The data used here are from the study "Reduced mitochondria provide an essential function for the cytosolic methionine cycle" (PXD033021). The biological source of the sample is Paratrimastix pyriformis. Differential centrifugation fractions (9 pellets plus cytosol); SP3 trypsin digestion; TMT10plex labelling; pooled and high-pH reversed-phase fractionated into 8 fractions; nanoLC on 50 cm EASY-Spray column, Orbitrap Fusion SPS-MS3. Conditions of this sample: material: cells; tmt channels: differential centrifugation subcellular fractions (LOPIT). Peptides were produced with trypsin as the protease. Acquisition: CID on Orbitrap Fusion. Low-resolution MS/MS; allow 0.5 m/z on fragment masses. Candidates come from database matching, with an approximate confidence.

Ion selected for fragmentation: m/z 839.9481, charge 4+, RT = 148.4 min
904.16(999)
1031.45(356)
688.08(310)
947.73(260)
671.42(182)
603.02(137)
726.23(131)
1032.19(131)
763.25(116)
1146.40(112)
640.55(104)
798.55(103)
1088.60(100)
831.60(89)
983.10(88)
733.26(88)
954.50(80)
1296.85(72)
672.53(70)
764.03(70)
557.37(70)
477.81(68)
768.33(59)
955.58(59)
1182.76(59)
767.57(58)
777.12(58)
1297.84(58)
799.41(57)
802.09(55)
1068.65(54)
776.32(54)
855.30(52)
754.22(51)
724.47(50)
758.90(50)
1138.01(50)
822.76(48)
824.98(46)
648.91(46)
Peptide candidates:
1. (+229.16)-DIVNPDALDNPASPIANMPVIHAWEAK(+229.16) (secure)
Mods: a TMT 6/10/11-plex tag on the N-terminus and a TMT 6/10/11-plex tag on K27
Molecular formula: C145[13C]8H240N36[15N]2O44S
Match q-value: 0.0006
Source protein: NAD(P) transhydrogenase, mitochondrial (PAPYR_8461, B0F474)
Organism: Paratrimastix pyriformis
Observed mass: 3355.763 Da
Termini: one end was not made by the enzyme
Residues whose order the peaks leave open: D1-V3, D6-A7, L8-N10, P11-S13, N17-M18, P19-K27
Assigned peaks:
| m/z | ion |
|---|---|
| 1031.45 | y17^2+ |
| 688.08 | y17^3+ |
| 671.42 | b4 |
| 603.02 | y14^3+ |
| 763.25 | y11^2+ |
| 640.55 | y9^2+ |
| 798.55 | y12^2+ |
| 954.50 | b7 |
| 1296.85 | b10 |
| 672.53 | b4 isotope |
| 557.37 | b3 |
| 768.33 | b5 |
| 955.58 | b7 isotope |
| 767.57 | b13-H2O^2+ |
| 1297.84 | b10 isotope |
| 776.32 | b13^2+ |
| 824.98 | b14^2+ |